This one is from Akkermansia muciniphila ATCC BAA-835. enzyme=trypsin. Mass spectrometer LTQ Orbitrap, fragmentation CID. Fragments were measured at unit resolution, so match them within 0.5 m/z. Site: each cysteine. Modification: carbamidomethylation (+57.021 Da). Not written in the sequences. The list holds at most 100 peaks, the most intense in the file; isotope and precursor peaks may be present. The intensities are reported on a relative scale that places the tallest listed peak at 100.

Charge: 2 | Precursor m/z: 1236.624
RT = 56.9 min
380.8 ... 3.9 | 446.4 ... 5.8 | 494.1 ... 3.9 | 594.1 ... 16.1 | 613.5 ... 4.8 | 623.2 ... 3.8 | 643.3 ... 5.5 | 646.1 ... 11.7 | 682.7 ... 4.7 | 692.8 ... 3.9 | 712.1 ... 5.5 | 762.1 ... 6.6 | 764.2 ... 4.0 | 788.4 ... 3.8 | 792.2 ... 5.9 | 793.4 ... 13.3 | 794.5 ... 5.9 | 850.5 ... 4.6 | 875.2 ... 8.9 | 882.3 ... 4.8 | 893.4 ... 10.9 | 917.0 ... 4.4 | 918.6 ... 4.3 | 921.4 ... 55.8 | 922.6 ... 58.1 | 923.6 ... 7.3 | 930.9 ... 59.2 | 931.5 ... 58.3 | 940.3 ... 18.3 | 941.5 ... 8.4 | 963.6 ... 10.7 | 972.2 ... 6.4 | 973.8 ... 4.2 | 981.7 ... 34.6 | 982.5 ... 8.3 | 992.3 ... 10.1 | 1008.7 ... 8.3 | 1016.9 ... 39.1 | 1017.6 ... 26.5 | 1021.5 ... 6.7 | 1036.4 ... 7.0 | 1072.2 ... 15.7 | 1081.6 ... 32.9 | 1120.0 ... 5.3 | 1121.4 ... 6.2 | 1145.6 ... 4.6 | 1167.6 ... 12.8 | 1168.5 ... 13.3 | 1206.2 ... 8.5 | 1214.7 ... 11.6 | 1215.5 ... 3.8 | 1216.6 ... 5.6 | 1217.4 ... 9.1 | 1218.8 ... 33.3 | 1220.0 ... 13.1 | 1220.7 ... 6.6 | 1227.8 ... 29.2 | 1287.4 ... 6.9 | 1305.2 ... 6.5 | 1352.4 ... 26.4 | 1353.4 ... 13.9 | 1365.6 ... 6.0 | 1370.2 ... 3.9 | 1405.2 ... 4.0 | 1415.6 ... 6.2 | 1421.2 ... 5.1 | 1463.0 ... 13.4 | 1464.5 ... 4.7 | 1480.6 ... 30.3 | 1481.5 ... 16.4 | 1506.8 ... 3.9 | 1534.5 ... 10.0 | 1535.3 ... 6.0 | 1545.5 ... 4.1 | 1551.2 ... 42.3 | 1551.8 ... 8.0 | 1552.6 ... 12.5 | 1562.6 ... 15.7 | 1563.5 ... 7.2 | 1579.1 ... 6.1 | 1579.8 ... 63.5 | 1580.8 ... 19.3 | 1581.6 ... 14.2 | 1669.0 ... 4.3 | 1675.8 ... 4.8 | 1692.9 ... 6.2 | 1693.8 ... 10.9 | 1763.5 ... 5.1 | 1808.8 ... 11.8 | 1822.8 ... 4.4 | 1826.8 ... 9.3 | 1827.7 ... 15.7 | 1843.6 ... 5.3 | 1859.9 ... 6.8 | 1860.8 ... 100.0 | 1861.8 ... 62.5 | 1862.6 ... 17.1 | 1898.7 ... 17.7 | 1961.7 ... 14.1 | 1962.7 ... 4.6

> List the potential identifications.
FYEATPAIVQNAMDKFAELTGR [high]

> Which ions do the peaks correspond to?
646.1 [y6], 793.4 [y7], 921.4 [y8], 1036.4 [y9], 1167.6 [y10], 1480.6 [y13], 1579.8 [y14], 1692.9 [y15], 882.3 [y16 2+], 1860.8 [y17], 930.9 [y17 2+], 981.7 [y18 2+], 1016.9 [y19 2+], 1081.6 [y20 2+], 893.4 [b8], 992.3 [b9], 1826.8 [b16], 1562.6 [y14-NH3], 1675.8 [y15-NH3], 494.1 [b4-NH3], 594.1 [b5-H2O], 762.1 [b7-H2O], 875.2 [b8-H2O], 1216.6 [b11-H2O], 1217.4 [b11-NH3], 1534.5 [b14-NH3], 1808.8 [b16-H2O], 1227.8 [precursor-H2O 2+], 794.5 [y7 13C], 1481.5 [y13 13C], 1535.3 [b14-NH3 13C], 1563.5 [y14-NH3 13C], 1580.8 [y14 13C], 1861.8 [y17 13C]

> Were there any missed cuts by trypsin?
1 left uncut: after K15.

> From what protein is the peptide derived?
Pyruvate flavodoxin/ferredoxin oxidoreductase domain protein (Amuc_0799, B2UQ98), residues 239 to 260.

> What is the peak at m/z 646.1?
Peak m/z 646.1 -> y6: the last 6 residues (AELTGR), charge 1+.

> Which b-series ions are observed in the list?
b8, b9 and b16.